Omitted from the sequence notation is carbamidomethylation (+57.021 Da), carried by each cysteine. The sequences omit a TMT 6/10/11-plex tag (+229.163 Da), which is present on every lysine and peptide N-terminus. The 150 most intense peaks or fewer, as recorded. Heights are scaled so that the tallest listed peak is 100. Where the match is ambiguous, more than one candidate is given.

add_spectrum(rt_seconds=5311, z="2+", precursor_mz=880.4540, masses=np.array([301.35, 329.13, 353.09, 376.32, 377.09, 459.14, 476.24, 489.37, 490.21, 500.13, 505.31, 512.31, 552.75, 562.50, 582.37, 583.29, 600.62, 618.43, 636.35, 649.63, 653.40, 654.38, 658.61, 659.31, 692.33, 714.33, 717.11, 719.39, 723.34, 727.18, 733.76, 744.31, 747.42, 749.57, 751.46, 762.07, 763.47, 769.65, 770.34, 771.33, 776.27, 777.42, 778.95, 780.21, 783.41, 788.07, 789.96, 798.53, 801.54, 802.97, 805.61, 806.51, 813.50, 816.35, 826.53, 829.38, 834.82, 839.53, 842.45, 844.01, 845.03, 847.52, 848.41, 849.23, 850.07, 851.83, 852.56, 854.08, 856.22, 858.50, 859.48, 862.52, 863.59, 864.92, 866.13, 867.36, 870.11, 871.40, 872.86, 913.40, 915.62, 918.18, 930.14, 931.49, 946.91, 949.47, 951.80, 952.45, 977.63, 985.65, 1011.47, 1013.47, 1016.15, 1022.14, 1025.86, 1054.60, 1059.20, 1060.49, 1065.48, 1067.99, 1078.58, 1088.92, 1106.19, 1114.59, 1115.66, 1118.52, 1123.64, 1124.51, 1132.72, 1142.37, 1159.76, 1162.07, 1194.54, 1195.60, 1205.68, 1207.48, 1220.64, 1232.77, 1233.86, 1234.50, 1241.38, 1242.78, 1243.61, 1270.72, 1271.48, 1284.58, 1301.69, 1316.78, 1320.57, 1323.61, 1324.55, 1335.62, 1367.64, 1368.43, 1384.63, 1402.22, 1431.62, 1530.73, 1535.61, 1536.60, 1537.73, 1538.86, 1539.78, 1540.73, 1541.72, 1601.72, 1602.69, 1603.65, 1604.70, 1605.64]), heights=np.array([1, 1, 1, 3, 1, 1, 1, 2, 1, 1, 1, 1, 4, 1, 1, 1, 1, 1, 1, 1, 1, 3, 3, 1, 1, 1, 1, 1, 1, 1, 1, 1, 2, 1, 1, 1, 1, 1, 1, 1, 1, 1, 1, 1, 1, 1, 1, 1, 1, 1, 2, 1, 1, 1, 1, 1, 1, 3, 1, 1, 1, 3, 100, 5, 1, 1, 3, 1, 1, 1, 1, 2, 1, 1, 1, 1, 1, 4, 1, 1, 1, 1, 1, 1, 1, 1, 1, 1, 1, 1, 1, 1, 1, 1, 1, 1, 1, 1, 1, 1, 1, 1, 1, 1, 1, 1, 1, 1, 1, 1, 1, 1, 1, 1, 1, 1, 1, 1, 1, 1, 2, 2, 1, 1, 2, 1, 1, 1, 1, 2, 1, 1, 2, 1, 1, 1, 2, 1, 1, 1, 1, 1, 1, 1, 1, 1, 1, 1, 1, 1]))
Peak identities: [(376.32, "y1"), (747.42, "y4"), (1431.62, "y9"), (1367.64, "b9-NH3"), (871.40, "p-H2O²⁺")]
Top candidate: VFCM[+15.9949]TEEELK (confidence 90%)
Mods: oxidation on M4 | Chemical formula: C71[13C]8H128N14[15N]2O24S2 | Theoretical neutral mass: 1758.8938 Da | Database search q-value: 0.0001 | Protein's organism: Homo sapiens | Neutral mass: 1758.893 Da | Order taken from the database: F2-E6, E7-L9

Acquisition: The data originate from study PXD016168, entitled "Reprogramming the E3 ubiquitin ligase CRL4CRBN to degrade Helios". The sample comes from Homo sapiens. The sample: run type: fraction series; strain: Jurkat; material: cells; health: T-cell acute lymphoblastic leukemia cell line; time: 4 hours; tmt channels: vehicle (DMSO) x3, ALV1 1 µM, ALV2 1 µM; fraction: 6. For digestion, trypsin was used. The peptide ions were fragmented by CID; the mass spectrometer was Orbitrap Fusion Lumos. Expect fragment mass errors of up to 0.5 m/z.